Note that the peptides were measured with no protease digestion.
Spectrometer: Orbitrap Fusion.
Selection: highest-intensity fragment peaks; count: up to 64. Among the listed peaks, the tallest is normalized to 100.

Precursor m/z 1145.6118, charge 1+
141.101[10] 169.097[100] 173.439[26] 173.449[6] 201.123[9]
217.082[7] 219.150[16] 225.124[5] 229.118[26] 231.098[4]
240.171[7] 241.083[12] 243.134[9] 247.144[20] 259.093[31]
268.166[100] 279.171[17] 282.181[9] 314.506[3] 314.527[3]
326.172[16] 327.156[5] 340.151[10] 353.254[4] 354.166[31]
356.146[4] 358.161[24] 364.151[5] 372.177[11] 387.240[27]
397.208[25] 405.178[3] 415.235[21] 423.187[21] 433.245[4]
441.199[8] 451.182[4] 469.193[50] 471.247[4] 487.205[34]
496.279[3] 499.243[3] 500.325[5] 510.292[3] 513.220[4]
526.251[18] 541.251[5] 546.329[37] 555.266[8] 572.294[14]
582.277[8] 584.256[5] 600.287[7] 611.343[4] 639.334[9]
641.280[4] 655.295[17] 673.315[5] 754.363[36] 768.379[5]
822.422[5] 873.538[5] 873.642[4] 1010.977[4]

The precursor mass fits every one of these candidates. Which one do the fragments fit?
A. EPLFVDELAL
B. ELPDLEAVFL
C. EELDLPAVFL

The answer is C. Ion matches (b and y): 0 for A, 3 for B and 7 for C.

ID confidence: 99%
Explained peaks: y2 at 279.171, y5 at 546.329, b2 at 259.093, b3 at 372.177, b4 at 487.205, b5 at 600.287, b7 at 768.379, b5-H2O at 582.277, a2 at 231.098, a5 at 572.294